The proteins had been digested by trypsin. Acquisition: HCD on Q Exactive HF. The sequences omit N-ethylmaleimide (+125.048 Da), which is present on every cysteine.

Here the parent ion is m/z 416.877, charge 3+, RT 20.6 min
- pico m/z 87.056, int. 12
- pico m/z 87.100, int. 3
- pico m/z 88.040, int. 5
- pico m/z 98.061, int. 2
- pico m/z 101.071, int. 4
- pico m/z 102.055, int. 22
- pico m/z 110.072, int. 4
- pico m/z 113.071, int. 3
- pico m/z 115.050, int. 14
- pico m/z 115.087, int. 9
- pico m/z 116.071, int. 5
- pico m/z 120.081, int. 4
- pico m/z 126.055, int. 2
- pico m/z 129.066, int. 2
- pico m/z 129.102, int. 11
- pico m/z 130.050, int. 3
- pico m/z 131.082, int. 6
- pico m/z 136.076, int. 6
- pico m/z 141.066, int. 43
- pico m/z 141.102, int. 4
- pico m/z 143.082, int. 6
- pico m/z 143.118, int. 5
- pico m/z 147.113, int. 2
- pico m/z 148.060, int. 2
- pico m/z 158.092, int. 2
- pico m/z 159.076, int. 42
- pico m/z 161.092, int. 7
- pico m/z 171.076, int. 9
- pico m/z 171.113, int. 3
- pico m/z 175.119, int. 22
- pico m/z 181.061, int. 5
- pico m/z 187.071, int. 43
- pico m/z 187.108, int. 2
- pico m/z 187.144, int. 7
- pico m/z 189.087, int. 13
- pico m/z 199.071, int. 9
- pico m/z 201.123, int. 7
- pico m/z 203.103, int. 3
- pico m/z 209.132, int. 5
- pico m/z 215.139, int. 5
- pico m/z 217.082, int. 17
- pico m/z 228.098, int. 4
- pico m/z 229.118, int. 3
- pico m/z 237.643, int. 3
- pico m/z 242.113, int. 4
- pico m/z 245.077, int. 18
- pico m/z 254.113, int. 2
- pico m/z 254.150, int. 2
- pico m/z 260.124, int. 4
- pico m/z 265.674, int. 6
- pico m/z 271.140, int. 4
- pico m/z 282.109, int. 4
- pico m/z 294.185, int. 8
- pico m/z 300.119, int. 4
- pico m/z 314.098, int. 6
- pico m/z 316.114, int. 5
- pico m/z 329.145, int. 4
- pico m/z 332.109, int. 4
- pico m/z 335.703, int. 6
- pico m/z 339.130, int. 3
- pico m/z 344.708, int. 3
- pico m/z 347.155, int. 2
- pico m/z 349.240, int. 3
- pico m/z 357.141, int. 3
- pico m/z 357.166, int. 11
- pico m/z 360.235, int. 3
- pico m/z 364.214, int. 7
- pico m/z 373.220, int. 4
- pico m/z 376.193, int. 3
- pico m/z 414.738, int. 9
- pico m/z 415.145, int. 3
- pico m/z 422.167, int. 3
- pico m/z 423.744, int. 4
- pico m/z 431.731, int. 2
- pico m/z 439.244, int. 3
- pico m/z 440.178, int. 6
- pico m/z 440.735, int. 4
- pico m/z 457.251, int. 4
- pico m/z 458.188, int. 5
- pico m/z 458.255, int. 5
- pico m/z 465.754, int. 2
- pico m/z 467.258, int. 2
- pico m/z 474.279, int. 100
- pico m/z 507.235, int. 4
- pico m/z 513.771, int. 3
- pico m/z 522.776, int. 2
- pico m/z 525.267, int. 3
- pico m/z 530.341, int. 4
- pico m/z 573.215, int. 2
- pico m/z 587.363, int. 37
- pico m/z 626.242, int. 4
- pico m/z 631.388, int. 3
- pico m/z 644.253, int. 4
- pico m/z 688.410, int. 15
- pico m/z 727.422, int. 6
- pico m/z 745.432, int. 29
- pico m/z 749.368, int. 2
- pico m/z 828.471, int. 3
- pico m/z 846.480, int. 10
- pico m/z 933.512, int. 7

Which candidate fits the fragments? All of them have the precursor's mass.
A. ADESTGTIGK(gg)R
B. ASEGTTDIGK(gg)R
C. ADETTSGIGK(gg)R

Candidate A.

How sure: 99%
Fragment ions: 88.040 [immonium D], 102.055 [immonium E], 143.118 [internal-IG-CO], 158.092 [y1-NH3], 159.076 [a2], 161.092 [internal-ST-CO], 171.076 [internal-ST-H2O], 171.113 [internal-IG], 175.119 [y1], 187.071 [b2], 187.144 [internal-TI-CO], 189.087 [internal-ST], 199.071 [internal-ES-H2O], 209.132 [y2^2], 215.139 [internal-TI], 217.082 [internal-ES], 237.643 [y3^2], 242.113 [internal-TGT-H2O], 245.077 [internal-DE], 260.124 [internal-TGT], 294.185 [y4^2], 314.098 [internal-DES-H2O], 316.114 [b3], 332.109 [internal-DES], 335.703 [y5-H2O^2], 344.708 [y5^2], 347.155 [internal-STGT], 364.214 [y6-H2O^2], 373.220 [y6^2], 414.738 [y7-H2O^2], 423.744 [y7^2], 457.251 [y3-NH3], 458.255 [y8-H2O^2], 467.258 [y8^2], 474.279 [y3], 522.776 [y9-H2O^2], 587.363 [y4], 644.253 [b7-H2O], 688.410 [y5], 727.422 [y6-H2O], 745.432 [y6], 828.471 [y7-H2O], 846.480 [y7], 933.512 [y8]